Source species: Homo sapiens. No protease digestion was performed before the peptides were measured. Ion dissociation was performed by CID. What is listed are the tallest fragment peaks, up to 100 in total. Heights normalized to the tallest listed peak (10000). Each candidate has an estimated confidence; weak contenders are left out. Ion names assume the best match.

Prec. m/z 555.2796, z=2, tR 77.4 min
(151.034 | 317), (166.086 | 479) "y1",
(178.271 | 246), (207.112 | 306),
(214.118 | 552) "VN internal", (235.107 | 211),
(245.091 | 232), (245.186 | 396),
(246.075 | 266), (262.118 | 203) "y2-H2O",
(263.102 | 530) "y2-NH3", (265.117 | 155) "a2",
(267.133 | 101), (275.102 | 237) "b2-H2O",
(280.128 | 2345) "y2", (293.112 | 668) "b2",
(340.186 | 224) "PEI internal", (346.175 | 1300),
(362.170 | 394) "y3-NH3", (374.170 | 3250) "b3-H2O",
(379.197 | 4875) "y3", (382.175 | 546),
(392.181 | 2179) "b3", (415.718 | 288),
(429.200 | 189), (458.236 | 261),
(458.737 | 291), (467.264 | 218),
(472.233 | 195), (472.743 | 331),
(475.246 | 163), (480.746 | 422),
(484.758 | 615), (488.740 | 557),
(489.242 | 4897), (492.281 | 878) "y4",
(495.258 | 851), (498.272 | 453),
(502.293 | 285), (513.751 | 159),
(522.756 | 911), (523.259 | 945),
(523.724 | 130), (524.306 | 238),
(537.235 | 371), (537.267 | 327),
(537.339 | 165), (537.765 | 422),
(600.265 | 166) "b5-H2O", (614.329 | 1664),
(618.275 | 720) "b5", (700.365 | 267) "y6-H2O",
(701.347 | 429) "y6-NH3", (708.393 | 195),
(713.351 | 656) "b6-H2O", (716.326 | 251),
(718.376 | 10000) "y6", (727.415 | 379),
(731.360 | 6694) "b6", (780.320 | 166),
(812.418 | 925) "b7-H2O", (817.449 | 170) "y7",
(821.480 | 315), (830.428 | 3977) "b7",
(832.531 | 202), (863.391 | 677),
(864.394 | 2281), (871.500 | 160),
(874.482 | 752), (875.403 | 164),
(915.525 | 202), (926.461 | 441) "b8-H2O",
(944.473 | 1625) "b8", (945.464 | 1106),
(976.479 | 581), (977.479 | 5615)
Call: EYVPEIVNF
Reliability: confident
Mods: none; Monoisotopic mass: 1108.5441 Da; Intensity explained: 57%; Bond coverage: 6 of 8; Protein: Cysteine--tRNA ligase, cytoplasmic (CARS1, P49589); Protein positions: 243-251; Observed mass: 1108.545 Da; Residues the ladder does not order: E1-Y2, P4-E5